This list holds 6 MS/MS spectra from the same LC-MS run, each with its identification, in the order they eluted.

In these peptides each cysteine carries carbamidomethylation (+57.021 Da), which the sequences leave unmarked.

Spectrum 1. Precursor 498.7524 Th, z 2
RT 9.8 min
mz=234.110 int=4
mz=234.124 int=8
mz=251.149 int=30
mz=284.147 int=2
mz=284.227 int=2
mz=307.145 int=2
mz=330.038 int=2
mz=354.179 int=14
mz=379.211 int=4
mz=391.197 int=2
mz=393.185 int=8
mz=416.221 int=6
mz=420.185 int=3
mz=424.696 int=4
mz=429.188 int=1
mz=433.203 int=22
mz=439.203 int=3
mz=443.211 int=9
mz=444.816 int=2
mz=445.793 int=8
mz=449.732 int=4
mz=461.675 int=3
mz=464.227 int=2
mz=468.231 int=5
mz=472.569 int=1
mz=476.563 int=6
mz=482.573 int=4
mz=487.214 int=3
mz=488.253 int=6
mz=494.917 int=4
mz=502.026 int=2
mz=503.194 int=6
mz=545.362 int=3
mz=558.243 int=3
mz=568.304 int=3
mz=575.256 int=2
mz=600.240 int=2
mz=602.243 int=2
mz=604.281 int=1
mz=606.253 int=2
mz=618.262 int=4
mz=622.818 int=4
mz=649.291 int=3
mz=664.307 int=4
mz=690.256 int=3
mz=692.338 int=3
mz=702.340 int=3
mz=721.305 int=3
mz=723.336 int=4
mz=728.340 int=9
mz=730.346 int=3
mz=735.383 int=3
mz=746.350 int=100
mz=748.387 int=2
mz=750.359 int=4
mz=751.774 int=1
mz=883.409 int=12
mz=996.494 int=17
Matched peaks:
ion	m/z
y3	393.185
y6	649.291
y7	746.350
y8	883.409
b2	251.149
y5-NH3	575.256
y7-H2O	728.340
y8-H2O++	433.203
parent	996.494
internal PGQA	354.179
Call: IHPGQAMDK, very strong, 98%
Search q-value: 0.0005 | Source protein: Glutamine synthetase (glnA, Q57DC5) | Protein's organism: Brucella abortus

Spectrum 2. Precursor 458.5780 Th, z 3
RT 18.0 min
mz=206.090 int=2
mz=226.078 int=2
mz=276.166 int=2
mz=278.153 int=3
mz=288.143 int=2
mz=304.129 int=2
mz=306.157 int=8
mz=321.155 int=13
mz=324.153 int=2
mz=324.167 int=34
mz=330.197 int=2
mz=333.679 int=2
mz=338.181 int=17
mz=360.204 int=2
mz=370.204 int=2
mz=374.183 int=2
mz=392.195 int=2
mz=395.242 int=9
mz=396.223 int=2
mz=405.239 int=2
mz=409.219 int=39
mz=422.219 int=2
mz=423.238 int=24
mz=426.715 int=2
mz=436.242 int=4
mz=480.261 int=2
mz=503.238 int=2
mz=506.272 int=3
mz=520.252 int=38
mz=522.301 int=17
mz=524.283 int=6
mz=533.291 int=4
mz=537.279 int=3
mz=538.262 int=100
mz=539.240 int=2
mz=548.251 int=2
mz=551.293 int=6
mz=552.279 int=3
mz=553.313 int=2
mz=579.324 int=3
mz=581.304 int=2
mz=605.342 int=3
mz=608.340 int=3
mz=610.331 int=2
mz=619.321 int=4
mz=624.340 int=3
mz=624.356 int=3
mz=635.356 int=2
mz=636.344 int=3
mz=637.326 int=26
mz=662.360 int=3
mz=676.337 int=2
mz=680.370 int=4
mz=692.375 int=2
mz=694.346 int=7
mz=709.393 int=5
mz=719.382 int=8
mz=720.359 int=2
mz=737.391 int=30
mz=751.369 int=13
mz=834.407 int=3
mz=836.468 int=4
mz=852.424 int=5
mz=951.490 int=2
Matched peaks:
ion	m/z
y2	338.181
y3	409.219
y4	538.262
y5	637.326
y6	694.346
y7	751.369
y8	852.424
y8++	426.715
y9	951.490
b3	324.167
b4	423.238
b5	522.301
b7	680.370
b8	737.391
b9	836.468
y2-NH3	321.155
y3-NH3	392.195
y4-H2O	520.252
y5-H2O	619.321
y6-H2O	676.337
y8-H2O	834.407
b3-H2O	306.157
b6-H2O	605.342
b7-H2O	662.360
b8-H2O	719.382
a4	395.242
a8	709.393
Call: VSHVVTGGVEAYR, very strong, 99%
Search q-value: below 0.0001 | Source protein: Heme transporter BhuA (BruAb1_1345, Q57CF7) | Protein's organism: Brucella abortus

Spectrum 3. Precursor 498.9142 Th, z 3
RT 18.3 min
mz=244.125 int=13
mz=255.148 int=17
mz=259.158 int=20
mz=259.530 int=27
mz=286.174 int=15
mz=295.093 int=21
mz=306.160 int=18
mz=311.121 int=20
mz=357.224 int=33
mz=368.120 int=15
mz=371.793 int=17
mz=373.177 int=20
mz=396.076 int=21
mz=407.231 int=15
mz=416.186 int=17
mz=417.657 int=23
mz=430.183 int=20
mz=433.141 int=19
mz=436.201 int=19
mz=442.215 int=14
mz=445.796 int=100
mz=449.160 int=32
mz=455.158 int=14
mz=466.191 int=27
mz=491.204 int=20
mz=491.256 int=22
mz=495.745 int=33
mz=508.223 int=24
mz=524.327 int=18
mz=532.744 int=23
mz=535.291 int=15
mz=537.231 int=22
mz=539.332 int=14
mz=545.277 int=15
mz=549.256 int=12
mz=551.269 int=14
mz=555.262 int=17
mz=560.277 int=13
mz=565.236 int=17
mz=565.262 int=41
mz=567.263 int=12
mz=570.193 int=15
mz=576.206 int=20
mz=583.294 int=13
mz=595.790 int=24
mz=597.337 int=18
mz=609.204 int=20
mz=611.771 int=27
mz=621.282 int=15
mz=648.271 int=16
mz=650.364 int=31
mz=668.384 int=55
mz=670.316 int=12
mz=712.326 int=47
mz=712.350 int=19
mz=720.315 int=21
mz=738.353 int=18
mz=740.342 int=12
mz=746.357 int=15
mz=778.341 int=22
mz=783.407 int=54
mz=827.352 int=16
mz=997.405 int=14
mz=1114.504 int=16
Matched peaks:
ion	m/z
y2	306.160
y3	466.191
y4	565.262
y5	712.326
y6	827.352
y12++	712.350
b6	539.332
b7	668.384
b8	783.407
y3-NH3	449.160
b7-H2O	650.364
Call: AGKKPGEDFVCMR, very strong, 99%
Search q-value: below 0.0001 | Source protein: Probable sugar-binding periplasmic protein (BruAb2_0537, O06875) | Protein's organism: Brucella abortus

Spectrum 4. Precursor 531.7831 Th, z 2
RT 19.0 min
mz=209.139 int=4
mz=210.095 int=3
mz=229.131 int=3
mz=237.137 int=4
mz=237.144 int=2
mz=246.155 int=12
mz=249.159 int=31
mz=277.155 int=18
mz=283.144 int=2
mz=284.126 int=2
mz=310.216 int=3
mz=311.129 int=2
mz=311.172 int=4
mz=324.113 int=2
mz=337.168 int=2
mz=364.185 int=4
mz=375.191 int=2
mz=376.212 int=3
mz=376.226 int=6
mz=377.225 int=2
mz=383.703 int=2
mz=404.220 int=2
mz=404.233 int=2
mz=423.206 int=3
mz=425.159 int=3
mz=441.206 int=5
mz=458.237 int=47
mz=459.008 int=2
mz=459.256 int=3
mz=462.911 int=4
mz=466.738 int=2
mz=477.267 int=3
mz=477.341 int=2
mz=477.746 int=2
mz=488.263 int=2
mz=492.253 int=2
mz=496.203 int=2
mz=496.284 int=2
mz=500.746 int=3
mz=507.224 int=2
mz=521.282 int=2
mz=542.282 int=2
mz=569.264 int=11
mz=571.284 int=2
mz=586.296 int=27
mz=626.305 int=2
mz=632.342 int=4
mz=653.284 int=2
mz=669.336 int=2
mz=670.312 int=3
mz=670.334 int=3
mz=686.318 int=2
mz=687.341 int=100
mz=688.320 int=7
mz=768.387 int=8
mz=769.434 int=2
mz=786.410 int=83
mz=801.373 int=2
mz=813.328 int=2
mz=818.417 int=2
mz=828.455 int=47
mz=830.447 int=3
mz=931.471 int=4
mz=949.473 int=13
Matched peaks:
ion	m/z
y2	246.155
y4	458.237
y5	586.296
y6	687.341
y7	786.410
y8	949.473
b2	277.155
b3	376.226
b4	477.267
y2-NH3	229.131
y4-NH3	441.206
y5-NH3	569.264
y6-H2O	669.336
y6-NH3	670.312
y7-H2O	768.387
y8-H2O	931.471
b4-H2O	459.256
a2	249.159
internal PDA	284.126
internal YVT	364.185
Call: LYVTQPDAR, very strong, 99%
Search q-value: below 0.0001 | Source protein: 2-isopropylmalate synthase (leuA, Q57BV2) | Protein's organism: Brucella abortus

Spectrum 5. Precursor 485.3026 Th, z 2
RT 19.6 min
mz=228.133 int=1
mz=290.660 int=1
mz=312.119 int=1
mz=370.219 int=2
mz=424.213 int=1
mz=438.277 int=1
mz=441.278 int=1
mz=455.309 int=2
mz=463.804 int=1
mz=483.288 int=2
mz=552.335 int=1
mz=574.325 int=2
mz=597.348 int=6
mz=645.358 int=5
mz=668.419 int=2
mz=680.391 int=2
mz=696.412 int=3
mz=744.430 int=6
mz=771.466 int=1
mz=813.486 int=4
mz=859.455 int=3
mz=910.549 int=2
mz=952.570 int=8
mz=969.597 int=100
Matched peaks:
ion	m/z
y8	813.486
b4	370.219
b6	597.348
b7	696.412
b6-NH3++	290.660
a7	668.419
parent	969.597
Call: RGGVLNVVR, strong, 90%
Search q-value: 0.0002 | Source protein: Large ribosomal subunit protein bL25 (rplY, Q57BY2) | Protein's organism: Brucella abortus

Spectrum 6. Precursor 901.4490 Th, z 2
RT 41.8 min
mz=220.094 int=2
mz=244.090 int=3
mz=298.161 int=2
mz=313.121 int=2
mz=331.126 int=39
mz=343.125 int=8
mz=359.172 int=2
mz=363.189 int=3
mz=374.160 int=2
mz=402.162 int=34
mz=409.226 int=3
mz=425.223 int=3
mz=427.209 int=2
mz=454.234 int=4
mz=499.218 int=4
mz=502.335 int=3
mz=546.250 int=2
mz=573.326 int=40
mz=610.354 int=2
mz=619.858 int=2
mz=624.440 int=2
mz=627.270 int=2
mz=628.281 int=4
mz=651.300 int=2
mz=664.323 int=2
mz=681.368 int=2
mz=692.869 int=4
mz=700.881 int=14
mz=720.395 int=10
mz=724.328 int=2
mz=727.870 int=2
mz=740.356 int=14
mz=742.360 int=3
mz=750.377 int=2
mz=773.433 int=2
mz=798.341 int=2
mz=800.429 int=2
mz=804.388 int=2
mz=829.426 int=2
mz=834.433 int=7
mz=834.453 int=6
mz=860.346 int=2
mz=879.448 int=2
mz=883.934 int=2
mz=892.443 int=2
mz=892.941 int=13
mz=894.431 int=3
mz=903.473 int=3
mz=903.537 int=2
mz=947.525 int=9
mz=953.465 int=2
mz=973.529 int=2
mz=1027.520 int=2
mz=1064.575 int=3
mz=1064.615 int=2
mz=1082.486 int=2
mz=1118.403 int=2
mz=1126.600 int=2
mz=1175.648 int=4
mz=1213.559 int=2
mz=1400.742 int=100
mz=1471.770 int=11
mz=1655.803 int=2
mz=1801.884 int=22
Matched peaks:
ion	m/z
y3	363.189
y5	573.326
y6	720.395
y7	834.433
y8	947.525
y10	1175.648
y12	1400.742
y12++	700.881
y13	1471.770
y14++	800.429
b3	331.126
b4	402.162
b5	499.218
b6	627.270
b7	740.356
b15	1655.803
y13-NH3++	727.870
parent-H2O++	892.443
parent-NH3++	892.941
internal NFP	359.172
internal PQID	454.234
Call: SDQAPQIDLNFPLSEK, very strong, 99%
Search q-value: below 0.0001 | Source protein: Oxidoreductase, short-chain dehydrogenase/reductase (BruAb1_1617, Q57BP7) | Protein's organism: Brucella abortus

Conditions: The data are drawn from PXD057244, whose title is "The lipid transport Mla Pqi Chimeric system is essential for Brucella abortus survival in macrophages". Organism(s): Brucella abortus. Recorded for this sample: material: cell lysate; extract: Strep-tag affinity pull-down of MpcA (MagStrep XT beads). Proteins were subjected to digestion with trypsin. Spectra from timsTOF Pro.